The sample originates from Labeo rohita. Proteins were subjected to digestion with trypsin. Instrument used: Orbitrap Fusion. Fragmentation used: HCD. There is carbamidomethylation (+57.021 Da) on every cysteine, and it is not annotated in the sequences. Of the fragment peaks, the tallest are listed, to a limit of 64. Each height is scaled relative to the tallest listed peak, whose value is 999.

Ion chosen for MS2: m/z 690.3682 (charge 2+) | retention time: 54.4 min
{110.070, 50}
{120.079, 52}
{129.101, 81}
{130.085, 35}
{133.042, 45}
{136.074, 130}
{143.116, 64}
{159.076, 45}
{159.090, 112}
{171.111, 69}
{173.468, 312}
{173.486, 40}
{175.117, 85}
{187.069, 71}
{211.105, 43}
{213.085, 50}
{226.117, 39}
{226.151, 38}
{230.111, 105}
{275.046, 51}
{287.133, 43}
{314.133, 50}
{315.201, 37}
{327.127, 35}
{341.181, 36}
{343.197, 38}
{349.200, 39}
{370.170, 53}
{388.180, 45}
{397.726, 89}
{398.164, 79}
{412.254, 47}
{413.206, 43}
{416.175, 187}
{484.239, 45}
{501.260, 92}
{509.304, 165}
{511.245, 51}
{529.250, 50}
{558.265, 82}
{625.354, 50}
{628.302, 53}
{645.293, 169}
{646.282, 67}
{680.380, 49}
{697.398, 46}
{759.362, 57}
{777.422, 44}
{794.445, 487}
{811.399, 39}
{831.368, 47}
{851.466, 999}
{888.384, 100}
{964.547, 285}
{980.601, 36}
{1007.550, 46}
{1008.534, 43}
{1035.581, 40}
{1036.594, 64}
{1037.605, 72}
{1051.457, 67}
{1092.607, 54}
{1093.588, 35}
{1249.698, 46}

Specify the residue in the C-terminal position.
Arginine, i.e. R.

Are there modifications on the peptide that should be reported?
No, there is none to report.

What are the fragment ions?
175.117 -> y1, 697.398 -> y7, 349.200 -> y7^2, 794.445 -> y8, 397.726 -> y8^2, 851.466 -> y9, 964.547 -> y10, 1035.581 -> y11, 1092.607 -> y12, 187.069 -> b2, 416.175 -> b5, 413.206 -> y4-17, 777.422 -> y8-17, 327.127 -> b4-18, 398.164 -> b5-18, 511.245 -> b6-18, 159.076 -> a2, 388.180 -> a5, 143.116 -> int IG-28, 171.111 -> int IG, 230.111 -> int TGA, 343.197 -> int TGAI

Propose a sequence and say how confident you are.
- GETGAIGPPGLTGPR (prob. 99%)

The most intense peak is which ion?
The annotation at m/z 851.466 is y9, which stands for the last 9 residues (GPPGLTGPR), charge 1+.

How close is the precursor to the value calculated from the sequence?
By calculation the m/z is 690.3675, which means an error of +1.0 ppm.